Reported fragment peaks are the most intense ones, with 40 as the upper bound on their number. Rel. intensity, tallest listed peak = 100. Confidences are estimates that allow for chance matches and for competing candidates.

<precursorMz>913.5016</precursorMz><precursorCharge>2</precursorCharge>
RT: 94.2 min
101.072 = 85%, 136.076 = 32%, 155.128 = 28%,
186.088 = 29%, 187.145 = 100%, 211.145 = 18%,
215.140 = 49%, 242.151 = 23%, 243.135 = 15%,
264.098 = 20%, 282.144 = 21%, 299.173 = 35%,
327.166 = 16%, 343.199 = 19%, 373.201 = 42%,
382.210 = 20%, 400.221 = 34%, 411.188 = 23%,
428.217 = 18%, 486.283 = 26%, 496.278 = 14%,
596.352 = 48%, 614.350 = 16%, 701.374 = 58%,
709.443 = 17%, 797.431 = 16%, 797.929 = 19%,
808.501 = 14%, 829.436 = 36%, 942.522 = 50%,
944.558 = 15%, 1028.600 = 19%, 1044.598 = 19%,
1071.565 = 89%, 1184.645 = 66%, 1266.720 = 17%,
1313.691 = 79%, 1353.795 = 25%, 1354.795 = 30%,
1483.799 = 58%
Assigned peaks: y1 (155.128), y3 (373.201), y4 (486.283), y5 (614.350), y6 (701.374), y7 (829.436), y8 (942.522), y9 (1071.565), y10 (1184.645), y11 (1313.691), y13 (1483.799), b2 (215.140), b3 (343.199), b4 (400.221), y14-H2O++ (797.431), b4-H2O (382.210), b5-NH3 (496.278), a2 (187.145), internal-QG (186.088), internal-LQ (242.151), internal-LE (243.135), internal-LQG (299.173), internal-QGLE (428.217), imm(Q) (101.072), y14-H2O++ M+1 (797.929)
Proposed sequence: TLQGLEIELQSQLSMK[Label:13C(6)15N(2)] 70% / TIQGLEIELQSQLSMK[Label:13C(6)15N(2)] 25%
I/L variants: identical fragment masses.
Precursor neutral mass: 1824.989 Da

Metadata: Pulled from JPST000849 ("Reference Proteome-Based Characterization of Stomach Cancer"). Species: Homo sapiens. Sample details: strain: SNU-16; material: cells; health: stomach cancer; fraction: fraction 6. Protein cleavage by trypsin. Instrument used: Q Exactive. Fragmentation used: HCD.